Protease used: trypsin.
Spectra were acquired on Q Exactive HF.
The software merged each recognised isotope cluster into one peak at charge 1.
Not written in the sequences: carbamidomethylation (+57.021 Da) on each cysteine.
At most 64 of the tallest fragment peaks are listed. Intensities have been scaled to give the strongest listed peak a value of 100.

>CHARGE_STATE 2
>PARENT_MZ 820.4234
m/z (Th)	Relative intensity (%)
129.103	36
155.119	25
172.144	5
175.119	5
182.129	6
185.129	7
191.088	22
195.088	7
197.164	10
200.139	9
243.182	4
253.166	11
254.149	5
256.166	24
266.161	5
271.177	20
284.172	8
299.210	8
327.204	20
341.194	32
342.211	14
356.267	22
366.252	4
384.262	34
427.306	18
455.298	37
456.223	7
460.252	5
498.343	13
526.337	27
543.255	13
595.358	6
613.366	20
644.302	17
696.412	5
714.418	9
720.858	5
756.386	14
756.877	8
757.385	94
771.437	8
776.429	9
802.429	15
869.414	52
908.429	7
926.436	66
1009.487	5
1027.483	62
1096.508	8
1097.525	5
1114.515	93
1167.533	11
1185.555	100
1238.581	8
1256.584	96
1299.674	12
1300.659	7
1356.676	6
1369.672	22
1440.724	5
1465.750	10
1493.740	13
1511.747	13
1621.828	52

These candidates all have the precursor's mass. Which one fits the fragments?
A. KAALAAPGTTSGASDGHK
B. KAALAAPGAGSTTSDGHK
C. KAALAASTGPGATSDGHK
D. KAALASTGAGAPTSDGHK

Choice C (KAALAASTGPGATSDGHK).

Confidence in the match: 99%
What each peak is: y1-H2O 129.103, a2 172.144, b2-H2O 182.129, internal AL 185.129, internal GH 195.088, b2 200.139, a3 243.182, b3-H2O 253.166, b3-NH3 254.149, internal AAL 256.166, y2-H2O 266.161, b3 271.177, y2 284.172, internal AALA 327.204, y3 341.194, a4 356.267, b4-H2O 366.252, b4 384.262, a5 427.306, b5 455.298, y4 456.223, a6 498.343, b6 526.337, y5 543.255, b7-H2O 595.358, b7 613.366, y6 644.302, b8-H2O 696.412, b8 714.418, y16^2 720.858, y17^2 756.386, b9 771.437, y9 869.414, y10-H2O 908.429, y10 926.436, y11 1027.483, y12-H2O 1096.508, y12 1114.515, y13-H2O 1167.533, y13 1185.555, y14-H2O 1238.581, y14 1256.584, b15 1299.674, b16 1356.676, y15 1369.672, y16 1440.724, a17 1465.750, b17 1493.740, y17 1511.747